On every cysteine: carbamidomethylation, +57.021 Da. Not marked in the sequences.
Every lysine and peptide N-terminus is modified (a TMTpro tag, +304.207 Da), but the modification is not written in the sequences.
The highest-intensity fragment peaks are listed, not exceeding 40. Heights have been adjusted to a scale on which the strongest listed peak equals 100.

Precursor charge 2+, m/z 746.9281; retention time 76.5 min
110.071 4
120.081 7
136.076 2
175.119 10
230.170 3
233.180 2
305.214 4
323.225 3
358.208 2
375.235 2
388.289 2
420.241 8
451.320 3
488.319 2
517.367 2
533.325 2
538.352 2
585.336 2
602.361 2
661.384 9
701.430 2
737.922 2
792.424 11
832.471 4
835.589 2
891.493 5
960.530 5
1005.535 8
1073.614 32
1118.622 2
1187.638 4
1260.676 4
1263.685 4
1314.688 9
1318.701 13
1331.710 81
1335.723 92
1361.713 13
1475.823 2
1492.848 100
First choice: DLQMVNISLR (prob. 99%)
Chemical formula: C58[13C]7H114N16[15N]2O19S | Calculated mass: 1491.8404 Da | Mass error: +0.8 ppm | Share of listed intensity explained: 46% | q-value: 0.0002 | Protein: Prohibitin-2 (Phb2, Q5XIH7) | Protein positions: 98-107 | Organism: Rattus norvegicus | Measured neutral mass: 1491.842 Da
Explained peaks: 175.119 (y1); 305.214 (whole tag); 358.208 (y3-NH3); 375.235 (y3); 420.241 (b1); 488.319 (y4); 533.325 (b2); 585.336 (y5-NH3); 602.361 (y5); 661.384 (b3); 701.430 (y6); 737.922 (precursor-H2O++); 792.424 (b4); 832.471 (y7); 891.493 (b5); 960.530 (y8); 1005.535 (b6); 1073.614 (y9); 1118.622 (b7); 1187.638 (b8-H2O); 1492.848 (precursor)

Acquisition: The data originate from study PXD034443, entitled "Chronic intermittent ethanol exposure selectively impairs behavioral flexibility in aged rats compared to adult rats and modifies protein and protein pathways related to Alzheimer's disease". Sample: Rattus norvegicus. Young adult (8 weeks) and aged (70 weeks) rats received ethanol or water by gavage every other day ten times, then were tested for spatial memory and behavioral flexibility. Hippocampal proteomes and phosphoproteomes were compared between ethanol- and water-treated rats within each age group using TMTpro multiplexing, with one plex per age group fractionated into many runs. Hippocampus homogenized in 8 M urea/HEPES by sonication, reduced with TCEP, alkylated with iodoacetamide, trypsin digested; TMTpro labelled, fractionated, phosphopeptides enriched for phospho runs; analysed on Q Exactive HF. Sample conditions: material: hippocampus; time: aged (70 weeks old at start); tmt mix: ethanol gavage and water gavage rats; fraction: 8. The protease used was trypsin. Spectra were acquired on Q Exactive HF.